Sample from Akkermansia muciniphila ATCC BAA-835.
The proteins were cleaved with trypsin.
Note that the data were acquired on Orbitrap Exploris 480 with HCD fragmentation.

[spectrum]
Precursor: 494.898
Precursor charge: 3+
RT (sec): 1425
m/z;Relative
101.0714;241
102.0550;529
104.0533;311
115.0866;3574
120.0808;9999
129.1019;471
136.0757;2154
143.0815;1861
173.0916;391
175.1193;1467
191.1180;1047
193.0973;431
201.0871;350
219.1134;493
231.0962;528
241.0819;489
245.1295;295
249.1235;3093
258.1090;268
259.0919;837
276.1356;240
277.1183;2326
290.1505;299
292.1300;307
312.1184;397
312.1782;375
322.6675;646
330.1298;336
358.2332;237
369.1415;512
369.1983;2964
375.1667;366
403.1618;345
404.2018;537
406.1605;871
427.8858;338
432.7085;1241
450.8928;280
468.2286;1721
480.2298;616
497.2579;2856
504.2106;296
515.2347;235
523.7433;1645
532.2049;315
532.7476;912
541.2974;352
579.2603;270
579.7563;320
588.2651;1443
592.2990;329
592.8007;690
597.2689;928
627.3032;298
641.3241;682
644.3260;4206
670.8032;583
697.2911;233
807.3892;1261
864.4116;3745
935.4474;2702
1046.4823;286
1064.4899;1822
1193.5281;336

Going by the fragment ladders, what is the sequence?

The precursor is at m/z 494.898, its charge is 3+, and its neutral mass is 1481.672 Da.

y series (read from the C-terminus; start 19.018, water plus a proton):
y1 175.1193: +156.1015 = R
y2 312.1782: +137.0589 = H
y3 369.1983: +57.0201 = G
y4 497.2579: +128.0596 = Q
y5 644.3260: +147.0681 = F
y6 807.3892: +163.0632 = Y
y7 864.4116: +57.0224 = G
y8 935.4474: +71.0358 = A
y9 1064.4899: +129.0425 = E
y10 1193.5281: +129.0382 = E
Gap between the last y ion and the whole peptide (MH+): 289.15 = a gap (residues unknown)

b series, read from the N-terminus, starting from a proton (1.007):
b2 143.0815: +142.0742 = maybe A + A
b3 290.1505: +147.0690 = F

From these steps alone: <142.0742>FEEAGYFQGHR.

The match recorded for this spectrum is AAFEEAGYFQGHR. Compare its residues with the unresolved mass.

142.0742 = AA (calculated 142.074)
Total: 1481.669 Da calculated, 1481.672 Da from the precursor.

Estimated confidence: 0.99
Annotated peaks: 175.1193: y1; 312.1782: y2; 369.1983: y3; 497.2579: y4; 644.3260: y5; 322.6675: y5^2; 807.3892: y6; 404.2018: y6^2; 864.4116: y7; 432.7085: y7^2; 935.4474: y8; 468.2286: y8^2; 1064.4899: y9; 532.7476: y9^2; 1193.5281: y10; 597.2689: y10^2; 670.8032: y11^2; 143.0815: b2; 290.1505: b3; 480.2298: y4-NH3; 627.3032: y5-NH3; 1046.4823: y9-H2O; 523.7433: y9-H2O^2; 588.2651: y10-H2O^2; 115.0866: a2; 173.0916: internal EA-CO; 191.1180: internal AF-CO; 201.0871: internal EA; 219.1134: internal AF; 231.0962: internal EE-CO; 241.0819: internal EE-H2O; 249.1235: internal FE-CO; 258.1090: internal EAG; 259.0919: internal EE; 276.1356: internal FQ; 277.1183: internal FE; 292.1300: internal AGY; 312.1184: internal EEA-H2O; 330.1298: internal EEA; 406.1605: internal FEE; 101.0714: Imm-Q; 102.0550: Imm-E; 120.0808: Imm-F; 136.0757: Imm-Y